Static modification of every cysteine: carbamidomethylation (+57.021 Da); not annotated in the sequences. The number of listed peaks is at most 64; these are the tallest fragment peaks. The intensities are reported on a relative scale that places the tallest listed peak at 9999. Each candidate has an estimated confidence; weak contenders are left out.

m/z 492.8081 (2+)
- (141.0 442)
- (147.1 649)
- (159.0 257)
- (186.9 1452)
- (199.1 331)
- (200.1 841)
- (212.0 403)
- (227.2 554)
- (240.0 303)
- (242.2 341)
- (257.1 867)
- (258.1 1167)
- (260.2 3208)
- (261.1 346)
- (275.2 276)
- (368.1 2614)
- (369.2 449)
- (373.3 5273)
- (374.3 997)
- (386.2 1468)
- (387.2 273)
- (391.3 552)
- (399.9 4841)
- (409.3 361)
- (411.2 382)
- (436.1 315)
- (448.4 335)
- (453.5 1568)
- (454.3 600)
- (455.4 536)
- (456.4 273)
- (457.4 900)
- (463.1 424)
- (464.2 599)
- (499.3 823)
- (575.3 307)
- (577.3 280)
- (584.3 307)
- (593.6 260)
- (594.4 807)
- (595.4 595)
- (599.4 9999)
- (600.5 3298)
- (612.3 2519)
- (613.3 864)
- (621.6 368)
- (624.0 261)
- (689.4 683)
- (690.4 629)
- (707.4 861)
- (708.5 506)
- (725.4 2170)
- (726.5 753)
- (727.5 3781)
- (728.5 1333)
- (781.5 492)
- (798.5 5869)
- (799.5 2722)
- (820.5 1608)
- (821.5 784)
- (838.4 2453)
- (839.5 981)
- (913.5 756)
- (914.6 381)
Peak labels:
| m/z | ion |
|---|---|
| 147.1 | y1 |
| 260.2 | y2 |
| 373.3 | y3 |
| 599.4 | y5 |
| 727.5 | y6 |
| 798.5 | y7 |
| 399.9 | y7++ |
| 913.5 | y8 |
| 457.4 | y8++ |
| 186.9 | b2 |
| 258.1 | b3 |
| 386.2 | b4 |
| 499.3 | b5 |
| 612.3 | b6 |
| 725.4 | b7 |
| 838.4 | b8 |
| 242.2 | y2-H2O |
| 781.5 | y7-NH3 |
| 240.0 | b3-H2O |
| 368.1 | b4-H2O |
| 594.4 | b6-H2O |
| 707.4 | b7-H2O |
| 820.5 | b8-H2O |
| 159.0 | a2 |
| 584.3 | a6 |
| 374.3 | y3 iso1 |
| 387.2 | b4 iso1 |
| 600.5 | y5 iso1 |
| 613.3 | b6 iso1 |
| 726.5 | b7 iso1 |
| 728.5 | y6 iso1 |
| 799.5 | y7 iso1 |
| 839.5 | b8 iso1 |
| 914.6 | y8 iso1 |
Match: ADAQILLLK [almost certain]
Modified residues: none
Formula: C45H81N11O13
Intensity explained: 81%
Bonds covered: 8 of 8
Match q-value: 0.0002
Observed mass: 983.602 Da
Residues whose order the peaks leave open: none

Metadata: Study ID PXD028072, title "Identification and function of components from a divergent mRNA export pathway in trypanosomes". The sample is from Trypanosoma cruzi Dm28c. Sample details: strain: Dm28c; genotype: wild type. enzyme=trypsin. The peptides were measured on LTQ Orbitrap XL ETD. Fragment masses are of low resolution, good to about 0.5 m/z.